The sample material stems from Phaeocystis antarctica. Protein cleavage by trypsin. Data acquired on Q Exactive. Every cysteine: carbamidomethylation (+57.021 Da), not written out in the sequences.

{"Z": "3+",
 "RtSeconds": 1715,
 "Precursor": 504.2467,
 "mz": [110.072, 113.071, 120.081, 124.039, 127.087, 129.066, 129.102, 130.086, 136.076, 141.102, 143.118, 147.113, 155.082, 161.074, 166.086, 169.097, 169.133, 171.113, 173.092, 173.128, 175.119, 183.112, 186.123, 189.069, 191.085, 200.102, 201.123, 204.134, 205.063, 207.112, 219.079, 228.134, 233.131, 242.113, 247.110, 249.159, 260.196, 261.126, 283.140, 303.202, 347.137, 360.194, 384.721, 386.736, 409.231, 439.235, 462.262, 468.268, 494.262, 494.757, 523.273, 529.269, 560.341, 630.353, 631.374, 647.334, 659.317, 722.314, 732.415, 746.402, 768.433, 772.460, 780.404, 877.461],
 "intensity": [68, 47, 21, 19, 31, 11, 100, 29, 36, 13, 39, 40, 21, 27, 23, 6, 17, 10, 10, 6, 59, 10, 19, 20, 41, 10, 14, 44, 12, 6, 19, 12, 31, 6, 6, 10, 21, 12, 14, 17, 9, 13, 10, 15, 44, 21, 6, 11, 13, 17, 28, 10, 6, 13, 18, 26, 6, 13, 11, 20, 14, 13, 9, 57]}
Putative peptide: GMVM[Oxidation]AQPGSINPHR - leaning, 75%; alternatively GM[Oxidation]VMAQPGSINPHR - doubtful, 15%
The doubt is over which residue is modified.
Organism: Phaeocystis antarctica
Interpreted peaks under the best match: 110.072 is imm. H, 161.074 is a2+, 175.119 is y1+, 189.069 is b2+, 242.113 is internal PGS, 283.140 is internal QPG, 347.137 is internal M[Oxidation]AQ, 409.231 is y3+, 439.235 is y8++, 494.262 is y9-H2O++, 523.273 is y4+, 780.404 is y7+, 877.461 is y8+
Likely co-fragmented peptide: M[Oxidation]AGVDHIHAGTVVGK, charge 3, m/z 503.26; its peaks: 147.113 is y1+, 204.134 is y2+, 219.079 is b2+, 303.202 is y3+, 560.341 is y6+, 631.374 is y7+, 768.433 is y8+